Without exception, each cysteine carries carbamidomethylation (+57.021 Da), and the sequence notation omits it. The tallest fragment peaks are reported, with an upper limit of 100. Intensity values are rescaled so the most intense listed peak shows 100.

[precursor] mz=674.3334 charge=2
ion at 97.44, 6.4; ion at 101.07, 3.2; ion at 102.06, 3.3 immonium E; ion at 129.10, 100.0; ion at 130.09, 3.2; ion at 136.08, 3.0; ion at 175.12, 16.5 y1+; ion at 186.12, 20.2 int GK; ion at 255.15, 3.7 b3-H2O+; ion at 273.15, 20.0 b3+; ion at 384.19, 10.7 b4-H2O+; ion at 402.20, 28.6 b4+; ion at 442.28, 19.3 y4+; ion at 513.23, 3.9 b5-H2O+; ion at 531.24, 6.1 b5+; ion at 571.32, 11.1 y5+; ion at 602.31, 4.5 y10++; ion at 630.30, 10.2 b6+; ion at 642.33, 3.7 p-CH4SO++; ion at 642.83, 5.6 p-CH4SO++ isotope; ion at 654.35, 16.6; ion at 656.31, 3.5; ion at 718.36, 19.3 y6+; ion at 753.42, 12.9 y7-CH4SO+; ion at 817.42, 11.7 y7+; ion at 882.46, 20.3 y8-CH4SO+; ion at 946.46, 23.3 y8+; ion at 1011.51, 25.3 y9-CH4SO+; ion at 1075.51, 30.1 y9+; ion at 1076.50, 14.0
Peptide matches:
* SGKEEVM[Oxidation]EGPLR	0.99
Molecular formula: C55H94N16O21S | Monoisotopic mass: 1346.6500 Da | Error: +1.7 ppm | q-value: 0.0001 | Precursor neutral mass: 1346.652 Da | Residues the ladder does not order: S1-G2, G9-L11

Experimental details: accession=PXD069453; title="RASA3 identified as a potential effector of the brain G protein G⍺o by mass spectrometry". Biological source: Mus musculus. Sample details: material: whole brain lysate immunoprecipitate; treatment: anti-Gαo IP, GTPγS; dose: 100 µM nucleotide; extract: gel plug in-gel tryptic digest. Protein cleavage by trypsin. Spectrometer: Q Exactive Plus.